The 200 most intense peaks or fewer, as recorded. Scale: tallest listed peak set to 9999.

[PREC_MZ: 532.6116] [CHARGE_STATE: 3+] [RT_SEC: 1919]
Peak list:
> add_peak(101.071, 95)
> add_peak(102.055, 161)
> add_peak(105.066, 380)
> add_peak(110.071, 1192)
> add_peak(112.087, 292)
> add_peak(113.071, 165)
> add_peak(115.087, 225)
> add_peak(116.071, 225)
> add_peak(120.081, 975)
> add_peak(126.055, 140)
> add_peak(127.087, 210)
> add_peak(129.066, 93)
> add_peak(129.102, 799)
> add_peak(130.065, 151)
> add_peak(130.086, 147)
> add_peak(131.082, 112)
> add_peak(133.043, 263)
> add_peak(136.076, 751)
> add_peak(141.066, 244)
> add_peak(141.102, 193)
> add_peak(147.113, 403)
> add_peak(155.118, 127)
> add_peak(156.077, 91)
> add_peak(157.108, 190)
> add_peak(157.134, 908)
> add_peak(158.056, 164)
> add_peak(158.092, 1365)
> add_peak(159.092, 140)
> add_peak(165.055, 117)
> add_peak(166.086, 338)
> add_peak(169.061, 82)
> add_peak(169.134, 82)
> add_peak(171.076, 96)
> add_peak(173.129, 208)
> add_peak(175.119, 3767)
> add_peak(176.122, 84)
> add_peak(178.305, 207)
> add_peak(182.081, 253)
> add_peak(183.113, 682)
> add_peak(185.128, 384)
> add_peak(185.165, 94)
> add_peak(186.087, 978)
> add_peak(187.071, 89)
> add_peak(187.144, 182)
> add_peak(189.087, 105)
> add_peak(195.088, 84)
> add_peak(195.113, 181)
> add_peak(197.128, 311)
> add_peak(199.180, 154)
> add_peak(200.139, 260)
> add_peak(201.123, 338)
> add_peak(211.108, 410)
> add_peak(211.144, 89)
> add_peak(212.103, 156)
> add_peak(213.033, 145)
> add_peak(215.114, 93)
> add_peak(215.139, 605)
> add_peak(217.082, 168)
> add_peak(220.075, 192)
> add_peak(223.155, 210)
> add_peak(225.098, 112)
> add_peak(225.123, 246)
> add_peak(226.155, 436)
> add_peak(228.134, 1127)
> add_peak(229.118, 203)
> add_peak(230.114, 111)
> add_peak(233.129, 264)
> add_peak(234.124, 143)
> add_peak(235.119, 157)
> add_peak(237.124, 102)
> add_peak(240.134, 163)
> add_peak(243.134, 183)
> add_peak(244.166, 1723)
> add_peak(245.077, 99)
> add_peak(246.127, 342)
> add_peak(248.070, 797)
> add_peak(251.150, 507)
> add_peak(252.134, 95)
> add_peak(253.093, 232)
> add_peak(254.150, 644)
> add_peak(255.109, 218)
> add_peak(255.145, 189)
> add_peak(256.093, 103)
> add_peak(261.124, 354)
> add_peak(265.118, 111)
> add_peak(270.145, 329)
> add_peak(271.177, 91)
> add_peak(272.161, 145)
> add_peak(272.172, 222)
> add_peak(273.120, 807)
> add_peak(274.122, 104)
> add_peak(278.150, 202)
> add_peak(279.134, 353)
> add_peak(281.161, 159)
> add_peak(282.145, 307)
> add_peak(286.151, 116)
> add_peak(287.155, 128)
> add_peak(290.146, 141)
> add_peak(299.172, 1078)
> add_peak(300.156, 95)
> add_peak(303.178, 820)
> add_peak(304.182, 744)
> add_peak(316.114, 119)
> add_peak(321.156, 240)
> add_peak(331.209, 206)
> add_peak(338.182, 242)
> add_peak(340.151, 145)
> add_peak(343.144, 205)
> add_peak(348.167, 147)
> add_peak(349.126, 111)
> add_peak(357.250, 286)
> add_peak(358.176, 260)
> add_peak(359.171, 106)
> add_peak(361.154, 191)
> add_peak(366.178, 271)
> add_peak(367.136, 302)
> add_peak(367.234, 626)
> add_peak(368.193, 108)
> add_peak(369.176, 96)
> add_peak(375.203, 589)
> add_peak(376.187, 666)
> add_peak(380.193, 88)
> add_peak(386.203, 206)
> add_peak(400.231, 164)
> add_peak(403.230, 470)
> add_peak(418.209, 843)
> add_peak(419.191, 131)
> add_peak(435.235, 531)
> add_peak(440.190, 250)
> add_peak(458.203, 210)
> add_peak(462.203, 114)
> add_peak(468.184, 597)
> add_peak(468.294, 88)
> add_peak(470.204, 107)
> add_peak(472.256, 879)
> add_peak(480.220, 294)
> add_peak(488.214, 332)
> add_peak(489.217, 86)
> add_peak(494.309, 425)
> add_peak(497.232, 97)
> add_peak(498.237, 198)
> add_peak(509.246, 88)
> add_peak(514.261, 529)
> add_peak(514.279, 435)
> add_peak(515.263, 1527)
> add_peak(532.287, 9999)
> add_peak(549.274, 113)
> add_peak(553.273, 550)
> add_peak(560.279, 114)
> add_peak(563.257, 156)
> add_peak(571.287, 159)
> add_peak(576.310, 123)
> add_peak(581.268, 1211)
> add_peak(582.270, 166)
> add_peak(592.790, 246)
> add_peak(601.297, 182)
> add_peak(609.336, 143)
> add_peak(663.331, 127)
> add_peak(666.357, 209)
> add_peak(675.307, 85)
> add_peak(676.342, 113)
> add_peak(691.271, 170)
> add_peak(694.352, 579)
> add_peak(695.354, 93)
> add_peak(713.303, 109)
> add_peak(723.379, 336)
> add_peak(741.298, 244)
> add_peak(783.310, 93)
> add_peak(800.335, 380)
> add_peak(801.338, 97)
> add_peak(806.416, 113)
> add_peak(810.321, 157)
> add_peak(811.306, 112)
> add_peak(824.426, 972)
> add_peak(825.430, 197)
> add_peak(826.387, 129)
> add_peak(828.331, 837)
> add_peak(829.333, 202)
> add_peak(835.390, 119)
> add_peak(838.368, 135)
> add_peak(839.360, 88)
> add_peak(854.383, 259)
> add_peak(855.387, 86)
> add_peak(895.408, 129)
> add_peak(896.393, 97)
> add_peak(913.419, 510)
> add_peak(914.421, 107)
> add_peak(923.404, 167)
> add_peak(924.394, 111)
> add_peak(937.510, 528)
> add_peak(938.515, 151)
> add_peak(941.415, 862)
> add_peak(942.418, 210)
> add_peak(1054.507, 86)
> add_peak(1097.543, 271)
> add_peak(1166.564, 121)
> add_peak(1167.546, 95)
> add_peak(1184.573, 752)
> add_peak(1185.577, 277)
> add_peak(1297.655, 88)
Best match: INAISC[+57.0215]LTNDHLPK (99%)
Mods: carbamidomethylation on C6
Calculated mass: 1594.8137 Da
Error: -0.5 ppm
Bond coverage: 12 of 13
Precursor neutral mass: 1594.813 Da
Order not fixed by the main ion series: I1-N2
Interpreted peaks: 110.07 H immonium; 129.10 y1-18; 130.09 y1-17; 133.04 C(cam) immonium; 147.11 y1; 200.14 a2; 211.11 b2-17; 226.16 y2-18; 228.13 b2; 244.17 y2; 254.15 internal AIS-18; 271.18 a3; 272.16 internal AIS; 281.16 b3-18; 282.15 b3-17; 299.17 b3; 343.14 internal ISC[+57.0215]-18; 357.25 y3; 361.15 internal ISC[+57.0215]; 366.18 internal DHL; 367.14 internal NDH; 386.20 internal NAIS; 462.20 internal SC[+57.0215]LT; 468.18 internal TNDH; 480.22 internal NDHL; 494.31 y4; 549.27 y9(2+); 592.79 y10(2+); 609.34 y5; 676.34 y12-17(2+); 723.38 y6; 806.42 y7-18; 824.43 y7; 825.43 y7 iso1; 937.51 y8; 938.52 y8 iso1; 1097.54 y9; 1166.56 y10-18; 1167.55 y10-17; 1184.57 y10; 1185.58 y10 iso1; 1297.66 y11

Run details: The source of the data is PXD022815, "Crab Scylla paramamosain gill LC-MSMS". Taxonomy: Scylla paramamosain. The peptides result from digestion with trypsin. MS instrument: Orbitrap Fusion Lumos | fragmentation: HCD.